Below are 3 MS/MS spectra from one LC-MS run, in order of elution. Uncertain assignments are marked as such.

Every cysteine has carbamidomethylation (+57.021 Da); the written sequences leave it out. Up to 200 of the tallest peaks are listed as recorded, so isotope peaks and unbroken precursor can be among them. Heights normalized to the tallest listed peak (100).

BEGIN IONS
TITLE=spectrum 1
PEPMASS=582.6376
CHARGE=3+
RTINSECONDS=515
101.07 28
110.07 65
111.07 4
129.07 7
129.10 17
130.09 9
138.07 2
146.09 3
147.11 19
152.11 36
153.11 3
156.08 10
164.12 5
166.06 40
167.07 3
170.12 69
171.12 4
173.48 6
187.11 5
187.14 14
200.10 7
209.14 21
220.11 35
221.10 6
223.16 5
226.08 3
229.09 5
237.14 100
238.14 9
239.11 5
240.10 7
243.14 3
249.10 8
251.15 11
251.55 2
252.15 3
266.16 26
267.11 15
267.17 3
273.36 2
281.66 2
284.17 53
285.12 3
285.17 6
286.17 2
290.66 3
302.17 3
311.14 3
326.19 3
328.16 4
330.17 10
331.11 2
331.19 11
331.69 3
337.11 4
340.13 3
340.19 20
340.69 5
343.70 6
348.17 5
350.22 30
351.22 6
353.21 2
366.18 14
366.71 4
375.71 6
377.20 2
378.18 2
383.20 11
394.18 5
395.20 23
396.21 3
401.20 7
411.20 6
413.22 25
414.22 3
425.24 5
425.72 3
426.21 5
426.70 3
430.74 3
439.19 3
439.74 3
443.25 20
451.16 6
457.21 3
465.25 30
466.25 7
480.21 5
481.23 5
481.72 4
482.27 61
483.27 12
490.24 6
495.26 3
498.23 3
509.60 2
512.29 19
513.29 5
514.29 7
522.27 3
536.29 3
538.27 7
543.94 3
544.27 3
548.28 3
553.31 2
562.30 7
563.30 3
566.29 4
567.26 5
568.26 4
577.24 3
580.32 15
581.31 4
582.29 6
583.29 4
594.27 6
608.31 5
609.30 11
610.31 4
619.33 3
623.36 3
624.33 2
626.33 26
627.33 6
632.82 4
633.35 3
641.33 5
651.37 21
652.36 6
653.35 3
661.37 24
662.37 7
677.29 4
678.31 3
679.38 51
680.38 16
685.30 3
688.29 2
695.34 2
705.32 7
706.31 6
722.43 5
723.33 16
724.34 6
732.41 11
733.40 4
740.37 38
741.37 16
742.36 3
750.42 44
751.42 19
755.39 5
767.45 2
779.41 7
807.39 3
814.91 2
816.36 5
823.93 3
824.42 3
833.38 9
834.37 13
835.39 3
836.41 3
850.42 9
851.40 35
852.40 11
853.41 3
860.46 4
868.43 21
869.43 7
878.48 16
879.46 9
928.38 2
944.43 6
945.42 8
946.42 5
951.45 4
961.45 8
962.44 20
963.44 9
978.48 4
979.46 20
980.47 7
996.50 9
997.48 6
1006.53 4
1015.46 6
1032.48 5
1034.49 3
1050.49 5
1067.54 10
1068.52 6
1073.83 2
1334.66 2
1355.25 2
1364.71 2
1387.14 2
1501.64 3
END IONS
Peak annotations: 147.11 = y1+ | 284.17 = y2+ | 413.22 = y3+ | 512.29 = y4+ | 626.33 = y5+ | 740.37 = y6+ | 868.43 = y7+ | 641.33 = y10++ | 755.39 = y12++ | 237.14 = b2+ | 350.22 = b3+ | 465.25 = b4+ | 679.38 = b5+ | 340.19 = b5++ | 750.42 = b6+ | 375.71 = b6++ | 878.48 = b7+ | 439.74 = b7++ | 1006.53 = b8+ | 129.10 = y1-H2O+ | 130.09 = y1-NH3+ | 266.16 = y2-H2O+ | 395.20 = y3-H2O+ | 495.26 = y4-NH3+ | 608.31 = y5-H2O+ | 609.30 = y5-NH3+ | 850.42 = y7-H2O+ | 851.40 = y7-NH3+ | 425.72 = y7-H2O++ | 426.21 = y7-NH3++ | 978.48 = y8-H2O+ | 979.46 = y8-NH3+ | 490.24 = y8-NH3++ | 1050.49 = y9-NH3+ | 632.82 = y10-NH3++ | 814.91 = y13-H2O++ | 661.37 = b5-H2O+ | 331.19 = b5-H2O++ | 732.41 = b6-H2O+ | 366.71 = b6-H2O++ | 860.46 = b7-H2O+ | 430.74 = b7-H2O++ | 209.14 = a2+ | 722.43 = a6+ | 200.10 = internal AQ | 223.16 = internal HL-CO | 229.09 = internal NN | 239.11 = internal EH-CO | 249.10 = internal EH-H2O | 251.15 = internal HL | 267.11 = internal EH | 286.17 = internal K[+86.0368]A | 302.17 = internal DK[+86.0368]-CO | 328.16 = internal AQQ | 330.17 = internal DK[+86.0368] | 366.18 = internal HLD | 401.20 = internal DK[+86.0368]A | 443.25 = internal LDK[+86.0368] | 457.21 = internal NNVE | 514.29 = internal LDK[+86.0368]A | 101.07 = imm. Q | 110.07 = imm. H | 111.07 = imm. H iso1 | 238.14 = b2+ iso1 | 267.17 = y2-H2O+ iso1 | 285.17 = y2+ iso1 | 331.69 = b5-H2O++ iso1 | 340.69 = b5++ iso1 | 351.22 = b3+ iso1 | 396.21 = y3-H2O+ iso1 | 466.25 = b4+ iso1 | 513.29 = y4+ iso1 | 610.31 = y5-NH3+ iso1 | 627.33 = y5+ iso1 | 662.37 = b5-H2O+ iso1 | 680.38 = b5+ iso1 | 741.37 = y6+ iso1 | 751.42 = b6+ iso1 | 852.40 = y7-NH3+ iso1 | 853.41 = y7-NH3+ iso2 | 869.43 = y7+ iso1 | 980.47 = y8-NH3+ iso1
Candidate: VHLDK[+86.0368]AQQNNVEHK
Est. probability: 90%

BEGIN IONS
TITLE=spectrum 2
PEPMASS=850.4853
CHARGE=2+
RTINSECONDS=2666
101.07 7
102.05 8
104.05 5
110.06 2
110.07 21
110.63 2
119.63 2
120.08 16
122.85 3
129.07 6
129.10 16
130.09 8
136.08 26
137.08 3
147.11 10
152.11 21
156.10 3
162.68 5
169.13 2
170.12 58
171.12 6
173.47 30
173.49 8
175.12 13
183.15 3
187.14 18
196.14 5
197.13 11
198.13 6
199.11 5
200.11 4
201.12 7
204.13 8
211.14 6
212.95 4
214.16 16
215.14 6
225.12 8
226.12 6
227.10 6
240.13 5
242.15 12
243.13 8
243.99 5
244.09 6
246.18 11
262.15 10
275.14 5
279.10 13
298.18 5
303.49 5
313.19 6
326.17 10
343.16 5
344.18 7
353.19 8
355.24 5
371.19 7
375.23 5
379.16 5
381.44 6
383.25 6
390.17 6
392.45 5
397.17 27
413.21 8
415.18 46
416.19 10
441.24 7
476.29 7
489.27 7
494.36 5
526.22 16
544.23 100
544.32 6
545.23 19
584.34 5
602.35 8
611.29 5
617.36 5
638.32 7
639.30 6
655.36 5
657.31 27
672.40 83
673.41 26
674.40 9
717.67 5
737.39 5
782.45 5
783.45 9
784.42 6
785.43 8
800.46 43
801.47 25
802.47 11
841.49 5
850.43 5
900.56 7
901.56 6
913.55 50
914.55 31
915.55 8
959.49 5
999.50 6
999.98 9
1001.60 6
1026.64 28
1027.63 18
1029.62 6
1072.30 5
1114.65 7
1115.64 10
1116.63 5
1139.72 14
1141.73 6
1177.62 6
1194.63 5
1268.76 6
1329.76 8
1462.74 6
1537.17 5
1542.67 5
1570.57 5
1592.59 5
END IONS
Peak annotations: 147.11 = y1+ | 246.18 = y2+ | 375.23 = y3+ | 489.27 = y4+ | 602.35 = y5+ | 1027.63 = y9+ | 1114.65 = y10+ | 242.15 = b2+ | 371.19 = b3+ | 785.43 = b6+ | 129.10 = y1-H2O+ | 130.09 = y1-NH3+ | 584.34 = y5-H2O+ | 783.45 = y7-H2O+ | 784.42 = y7-NH3+ | 225.12 = b2-NH3+ | 353.19 = b3-H2O+ | 101.07 = a1+ | 214.16 = a2+ | 841.49 = precursor-NH3++ | 102.05 = imm. E
Candidate: QLEK[+86.0368]SLLQALNEVK via the M+1 peak
Est. probability: 40%

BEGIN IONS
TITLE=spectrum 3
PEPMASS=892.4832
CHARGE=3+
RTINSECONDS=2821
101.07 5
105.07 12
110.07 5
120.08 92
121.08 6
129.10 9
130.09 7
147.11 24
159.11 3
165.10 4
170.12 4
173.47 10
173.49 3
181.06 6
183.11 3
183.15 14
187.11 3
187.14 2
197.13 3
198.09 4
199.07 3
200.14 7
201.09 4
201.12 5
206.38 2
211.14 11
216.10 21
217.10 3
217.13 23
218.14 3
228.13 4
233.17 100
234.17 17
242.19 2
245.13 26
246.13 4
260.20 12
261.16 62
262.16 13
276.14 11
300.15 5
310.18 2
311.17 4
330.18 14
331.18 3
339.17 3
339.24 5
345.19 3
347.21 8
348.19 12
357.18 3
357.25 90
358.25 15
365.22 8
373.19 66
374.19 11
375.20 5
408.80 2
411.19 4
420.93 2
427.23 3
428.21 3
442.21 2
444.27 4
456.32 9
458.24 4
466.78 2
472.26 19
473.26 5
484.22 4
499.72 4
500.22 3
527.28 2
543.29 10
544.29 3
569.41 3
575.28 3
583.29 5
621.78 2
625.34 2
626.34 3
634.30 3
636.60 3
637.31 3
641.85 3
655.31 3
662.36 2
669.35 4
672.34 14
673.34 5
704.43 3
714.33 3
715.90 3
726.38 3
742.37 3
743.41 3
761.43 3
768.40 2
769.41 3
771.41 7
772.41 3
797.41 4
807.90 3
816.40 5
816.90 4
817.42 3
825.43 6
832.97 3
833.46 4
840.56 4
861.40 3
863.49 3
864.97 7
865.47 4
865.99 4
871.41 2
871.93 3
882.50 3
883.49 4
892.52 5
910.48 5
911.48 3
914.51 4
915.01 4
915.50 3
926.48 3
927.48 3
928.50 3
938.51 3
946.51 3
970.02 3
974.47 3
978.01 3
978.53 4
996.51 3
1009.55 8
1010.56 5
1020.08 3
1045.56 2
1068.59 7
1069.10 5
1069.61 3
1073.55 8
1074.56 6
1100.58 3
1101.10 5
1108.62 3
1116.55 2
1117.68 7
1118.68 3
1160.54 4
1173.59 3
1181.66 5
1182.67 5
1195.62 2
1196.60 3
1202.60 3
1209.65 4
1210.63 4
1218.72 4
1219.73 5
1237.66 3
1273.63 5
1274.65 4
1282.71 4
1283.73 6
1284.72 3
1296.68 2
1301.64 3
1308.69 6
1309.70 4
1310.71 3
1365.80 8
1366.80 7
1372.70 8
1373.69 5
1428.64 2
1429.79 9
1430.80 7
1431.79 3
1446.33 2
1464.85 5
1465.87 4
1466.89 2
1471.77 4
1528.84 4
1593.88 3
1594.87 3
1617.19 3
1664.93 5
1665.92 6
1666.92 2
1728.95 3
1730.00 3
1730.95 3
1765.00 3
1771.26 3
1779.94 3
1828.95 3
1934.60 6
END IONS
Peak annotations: 147.11 = y1+ | 260.20 = y2+ | 357.25 = y3+ | 456.32 = y4+ | 569.41 = y5+ | 840.56 = y7+ | 1282.71 = y11+ | 1429.79 = y12+ | 1728.95 = y15+ | 864.97 = y15++ | 914.51 = y16++ | 978.53 = y17++ | 261.16 = b2+ | 348.19 = b3+ | 129.10 = y1-H2O+ | 130.09 = y1-NH3+ | 242.19 = y2-H2O+ | 339.24 = y3-H2O+ | 1117.68 = y10-CH4SO+ | 1218.72 = y11-CH4SO+ | 1365.80 = y12-CH4SO+ | 1664.93 = y15-CH4SO+ | 832.97 = y15-CH4SO++ | 970.02 = y17-NH3++ | 330.18 = b3-H2O+ | 458.24 = b4-H2O+ | 233.17 = a2+ | 183.11 = internal LS-H2O | 183.15 = internal PL-CO | 197.13 = internal VP | 198.09 = internal SQ-H2O | 200.14 = internal QV-CO | 201.09 = internal AE | 201.12 = internal LS | 211.14 = internal PL | 216.10 = internal SQ | 217.13 = internal PF-CO | 228.13 = internal QV | 245.13 = internal PF | 276.14 = internal FQ | 300.15 = internal VAE | 373.19 = internal QPF | 375.20 = internal FQV | 428.21 = internal QVAE | 472.26 = internal PFQV | 543.29 = internal PFQVA | 672.34 = internal PFQVAE | 101.07 = imm. Q | 110.07 = imm. H | 120.08 = imm. F | 121.08 = imm. F iso1 | 217.10 = internal SQ iso1 | 218.14 = internal PF-CO iso1 | 234.17 = a2+ iso1 | 246.13 = internal PF iso1 | 262.16 = b2+ iso1 | 331.18 = b3-H2O+ iso1 | 358.25 = y3+ iso1 | 374.19 = internal QPF iso1 | 473.26 = internal PFQV iso1 | 915.01 = y16++ iso1 | 1118.68 = y10-CH4SO+ iso1 | 1219.73 = y11-CH4SO+ iso1 | 1366.80 = y12-CH4SO+ iso1 | 1430.80 = y12+ iso1 | 1431.79 = y12+ iso2 | 1665.92 = y15-CH4SO+ iso1 | 1666.92 = y15-CH4SO+ iso2
Candidate: FLSQPFQVAEVFTGHM[+15.9949]GK[+86.0368]LVPLK
Est. probability: 85%

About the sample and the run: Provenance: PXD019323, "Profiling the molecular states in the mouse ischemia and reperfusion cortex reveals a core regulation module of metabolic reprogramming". Source species: Mus musculus. The study examines how lactate accumulating during the ischemia stage of ischemic stroke affects brain injury through protein lysine lactylation. Label-free proteome and lactylproteome profiling compared mouse ischemic cortex from sham mice, mice after 6 h ischemia, and mice after 1.5 h ischemia plus 24 h reperfusion, with three replicates per group. Peptides were produced with trypsin as the protease. MS2 spectra: HCD, acquired on Q Exactive Plus.